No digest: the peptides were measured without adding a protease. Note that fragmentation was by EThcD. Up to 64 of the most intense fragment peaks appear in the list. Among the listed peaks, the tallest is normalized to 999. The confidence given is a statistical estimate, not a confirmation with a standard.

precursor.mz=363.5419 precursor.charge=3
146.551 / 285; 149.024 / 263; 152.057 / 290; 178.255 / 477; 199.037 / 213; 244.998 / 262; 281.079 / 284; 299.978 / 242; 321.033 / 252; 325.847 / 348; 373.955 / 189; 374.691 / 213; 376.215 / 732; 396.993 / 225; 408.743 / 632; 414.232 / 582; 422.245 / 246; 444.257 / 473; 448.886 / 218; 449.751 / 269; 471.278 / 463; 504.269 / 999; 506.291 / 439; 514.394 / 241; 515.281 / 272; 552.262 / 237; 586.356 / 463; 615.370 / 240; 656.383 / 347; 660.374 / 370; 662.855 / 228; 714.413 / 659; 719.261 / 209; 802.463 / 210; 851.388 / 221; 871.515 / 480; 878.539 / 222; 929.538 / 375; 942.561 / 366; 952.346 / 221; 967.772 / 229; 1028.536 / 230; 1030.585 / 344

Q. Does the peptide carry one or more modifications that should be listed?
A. No, none to report.

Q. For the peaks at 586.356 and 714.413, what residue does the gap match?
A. A gap of 128.057 fits glutamine (Q), residue mass 128.059.

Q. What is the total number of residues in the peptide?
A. 9 residues long.

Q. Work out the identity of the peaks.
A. z5 (586.356) | z6 (714.413) | z8^2 (471.278) | c3 (376.215) | c4 (504.269) | c5 (660.374) | c6^2 (408.743) | c7^2 (444.257) | z8+H (942.561)

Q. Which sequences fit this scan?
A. MARQRRASL (very high)